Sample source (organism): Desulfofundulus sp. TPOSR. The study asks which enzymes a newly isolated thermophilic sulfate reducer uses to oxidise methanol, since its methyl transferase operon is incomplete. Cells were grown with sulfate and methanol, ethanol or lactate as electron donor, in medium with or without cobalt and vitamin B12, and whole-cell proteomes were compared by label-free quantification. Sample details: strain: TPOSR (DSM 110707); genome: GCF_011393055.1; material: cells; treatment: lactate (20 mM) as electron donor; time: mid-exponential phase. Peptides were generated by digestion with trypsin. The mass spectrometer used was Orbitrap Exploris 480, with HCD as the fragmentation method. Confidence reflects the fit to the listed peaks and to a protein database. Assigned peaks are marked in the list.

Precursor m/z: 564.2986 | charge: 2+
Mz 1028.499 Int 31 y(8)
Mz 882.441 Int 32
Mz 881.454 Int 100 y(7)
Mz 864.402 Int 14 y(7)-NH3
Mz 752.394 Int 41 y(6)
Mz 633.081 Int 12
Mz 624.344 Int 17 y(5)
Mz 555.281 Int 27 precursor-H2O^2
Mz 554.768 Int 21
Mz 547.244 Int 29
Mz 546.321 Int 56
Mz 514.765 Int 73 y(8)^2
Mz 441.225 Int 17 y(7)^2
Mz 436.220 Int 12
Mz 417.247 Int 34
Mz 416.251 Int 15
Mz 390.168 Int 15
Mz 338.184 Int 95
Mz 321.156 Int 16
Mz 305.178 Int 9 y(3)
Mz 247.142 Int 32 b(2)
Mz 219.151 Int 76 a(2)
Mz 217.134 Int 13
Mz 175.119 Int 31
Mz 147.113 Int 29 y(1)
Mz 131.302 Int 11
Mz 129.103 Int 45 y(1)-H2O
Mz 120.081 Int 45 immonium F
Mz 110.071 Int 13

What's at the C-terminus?
Lysine, written K.

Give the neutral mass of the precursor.
(m/z − 1.00728) × 2 = 1126.583 Da.

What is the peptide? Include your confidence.
VFEQYRGTK (prob. 99%)

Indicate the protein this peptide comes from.
NADH-quinone oxidoreductase subunit E (SAMN02745219_03255, A0A1M6LVU2, Desulfofundulus thermosubterraneus), residues 20 to 28.

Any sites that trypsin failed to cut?
1 found, after R6.